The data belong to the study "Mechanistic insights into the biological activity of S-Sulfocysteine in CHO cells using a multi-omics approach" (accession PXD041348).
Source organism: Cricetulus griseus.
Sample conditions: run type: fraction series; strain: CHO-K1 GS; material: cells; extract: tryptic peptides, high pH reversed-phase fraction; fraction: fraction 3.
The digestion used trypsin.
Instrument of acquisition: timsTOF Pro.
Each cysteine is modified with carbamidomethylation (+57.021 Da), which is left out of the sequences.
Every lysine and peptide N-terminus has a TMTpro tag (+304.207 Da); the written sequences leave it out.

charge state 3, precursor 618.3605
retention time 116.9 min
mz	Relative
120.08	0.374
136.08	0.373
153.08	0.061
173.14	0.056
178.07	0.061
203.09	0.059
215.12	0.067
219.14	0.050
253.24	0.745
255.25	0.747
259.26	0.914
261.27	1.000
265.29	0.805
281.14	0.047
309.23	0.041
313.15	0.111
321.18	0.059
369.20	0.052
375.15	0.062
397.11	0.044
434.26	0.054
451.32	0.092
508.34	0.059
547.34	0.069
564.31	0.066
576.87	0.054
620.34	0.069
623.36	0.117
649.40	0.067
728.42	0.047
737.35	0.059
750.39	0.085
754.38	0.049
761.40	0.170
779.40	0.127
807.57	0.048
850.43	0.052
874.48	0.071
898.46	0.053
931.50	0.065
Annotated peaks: [(451.32, "y1"), (547.34, "b2"), (874.48, "b5"), (931.50, "b6")]
First choice: EITPEGLQMVK, probability 90%
PTMs: only the fixed ones
Molecular formula: C70[13C]14H143N15[15N]4O24S
Precursor error: -1.5 ppm
Explained intensity: 4%
Bond coverage: 4 of 10
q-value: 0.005
Precursor neutral mass: 1852.060 Da
Residues whose order the peaks leave open: E1-I2, T3-E5, L7-V10